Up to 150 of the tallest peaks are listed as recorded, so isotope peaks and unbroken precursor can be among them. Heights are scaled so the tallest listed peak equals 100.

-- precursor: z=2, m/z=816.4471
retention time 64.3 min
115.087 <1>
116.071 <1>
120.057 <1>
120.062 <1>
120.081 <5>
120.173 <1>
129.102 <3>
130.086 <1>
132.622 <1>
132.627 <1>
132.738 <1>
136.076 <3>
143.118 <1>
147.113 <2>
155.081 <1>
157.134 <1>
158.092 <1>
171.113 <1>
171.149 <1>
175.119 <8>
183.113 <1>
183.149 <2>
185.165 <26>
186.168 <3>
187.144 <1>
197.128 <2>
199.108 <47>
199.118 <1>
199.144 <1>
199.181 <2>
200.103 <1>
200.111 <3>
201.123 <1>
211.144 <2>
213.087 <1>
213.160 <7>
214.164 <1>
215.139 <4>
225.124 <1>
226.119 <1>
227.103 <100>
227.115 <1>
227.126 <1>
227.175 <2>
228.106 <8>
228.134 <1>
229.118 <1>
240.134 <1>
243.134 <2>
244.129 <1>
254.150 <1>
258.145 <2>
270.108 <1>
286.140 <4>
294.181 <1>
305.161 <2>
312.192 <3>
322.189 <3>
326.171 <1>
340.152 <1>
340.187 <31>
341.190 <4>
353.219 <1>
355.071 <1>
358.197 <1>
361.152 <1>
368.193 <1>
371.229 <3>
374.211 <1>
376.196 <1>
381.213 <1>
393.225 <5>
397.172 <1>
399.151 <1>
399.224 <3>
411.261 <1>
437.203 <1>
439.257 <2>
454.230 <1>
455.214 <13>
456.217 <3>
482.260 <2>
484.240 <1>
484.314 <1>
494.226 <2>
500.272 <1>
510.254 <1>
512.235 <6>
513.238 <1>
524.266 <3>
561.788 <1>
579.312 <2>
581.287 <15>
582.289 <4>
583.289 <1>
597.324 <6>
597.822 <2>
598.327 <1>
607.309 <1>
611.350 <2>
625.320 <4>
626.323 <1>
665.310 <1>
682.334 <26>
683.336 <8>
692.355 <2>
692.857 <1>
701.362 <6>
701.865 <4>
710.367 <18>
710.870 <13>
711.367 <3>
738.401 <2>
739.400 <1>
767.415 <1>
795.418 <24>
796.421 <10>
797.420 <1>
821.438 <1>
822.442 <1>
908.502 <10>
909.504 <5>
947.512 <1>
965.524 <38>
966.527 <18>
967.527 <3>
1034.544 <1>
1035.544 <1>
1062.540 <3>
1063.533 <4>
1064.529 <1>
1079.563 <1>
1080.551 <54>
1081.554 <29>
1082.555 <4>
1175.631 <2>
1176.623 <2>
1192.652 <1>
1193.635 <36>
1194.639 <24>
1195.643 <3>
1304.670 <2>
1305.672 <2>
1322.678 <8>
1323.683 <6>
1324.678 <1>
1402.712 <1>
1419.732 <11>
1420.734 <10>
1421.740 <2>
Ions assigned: 175.119 is y1 +R | 322.189 is y2 +F | 393.225 is y3 +A | 524.266 is y4 +M | 581.287 is y5 +G | 682.334 is y6 +T | 795.418 is y7 +L | 908.502 is y8 +L | 965.524 is y9 +G | 1080.551 is y10 +N(+0.98) | 1193.635 is y11 +L | 597.324 is y11^2 | 1322.678 is y12 +E | 1419.732 is y13 +P | 710.367 is y13^2 | 213.160 is b2 +VI | 439.257 is b4 +PE | 158.092 is y1-NH3 | 305.161 is y2-NH3 | 376.196 is y3-NH3 | 665.310 is y6-NH3 | 947.512 is y9-H2O | 1062.540 is y10-H2O | 1063.533 is y10-NH3 | 1175.631 is y11-H2O | 1304.670 is y12-H2O | 1402.712 is y13-NH3 | 701.362 is y13-H2O^2 | 185.165 is a2 | 411.261 is a4 | 143.118 is internal-GL-CO | 171.113 is internal-GL | 183.149 is internal-IP-CO | 187.144 is internal-LT-CO | 197.128 is internal-LT-H2O | 199.108 is internal-PE-CO | 199.181 is internal-LL-CO | 201.123 is internal-LN(+0.98)-CO | 211.144 is internal-IP | 215.139 is internal-LT | 225.124 is internal-EL-H2O | 227.103 is internal-PE | 227.175 is internal-LL | 229.118 is internal-LN(+0.98) | 243.134 is internal-EL | 286.140 is internal-LN(+0.98)G | 340.187 is internal-IPE | 361.152 is internal-TGMA | 399.224 is internal-LN(+0.98)GL | 455.214 is internal-PELN(+0.98) | 512.235 is internal-PELN(+0.98)G | 625.320 is internal-PELN(+0.98)GL | 120.081 is imm F | 186.168 is a2 M+1 | 214.164 is b2 M+1 | 341.190 is internal-IPE M+1 | 456.217 is internal-PELN(+0.98) M+1 | 513.238 is internal-PELN(+0.98)G M+1 | 582.289 is y5 M+1 | 583.289 is y5 M+2 | 597.822 is y11^2 M+1 | 598.327 is y11^2 M+2 | 626.323 is internal-PELN(+0.98)GL M+1 | 683.336 is y6 M+1 | 701.865 is y13-H2O^2 M+1 | 710.870 is y13^2 M+1 | 711.367 is y13^2 M+2 | 796.421 is y7 M+1 | 797.420 is y7 M+2 | 909.504 is y8 M+1 | 966.527 is y9 M+1 | 967.527 is y9 M+2 | 1064.529 is y10-NH3 M+1 | 1081.554 is y10 M+1 | 1082.555 is y10 M+2 | 1194.639 is y11 M+1 | 1195.643 is y11 M+2 | 1305.672 is y12-H2O M+1 | 1323.683 is y12 M+1 | 1324.678 is y12 M+2 | 1420.734 is y13 M+1 | 1421.740 is y13 M+2
What it could be:
#1 VIPELN(+0.98)GLLTGMAFR [0.99]
PTMs: deamidation on N6; Calculated monoisotopic mass: 1630.8753 Da; Error: +2.7 ppm; Share of listed intensity explained: 90%; Bonds covered: 13 of 14; Observed mass: 1630.880 Da; Order not fixed by the main ion series: V1-I2

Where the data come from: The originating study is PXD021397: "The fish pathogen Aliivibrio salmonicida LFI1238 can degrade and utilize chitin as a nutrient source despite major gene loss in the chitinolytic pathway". The specimen is from Aliivibrio salmonicida LFI1238. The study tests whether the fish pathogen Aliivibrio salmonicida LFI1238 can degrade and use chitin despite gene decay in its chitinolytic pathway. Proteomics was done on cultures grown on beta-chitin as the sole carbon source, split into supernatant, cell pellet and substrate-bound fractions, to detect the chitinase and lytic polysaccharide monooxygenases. Sample details: strain: LFI1238; medium: minimal medium with 1% beta-chitin as sole carbon source; time: mid-exponential phase. Cleavage enzyme: trypsin. Fragment spectra were generated by HCD and measured on Q Exactive.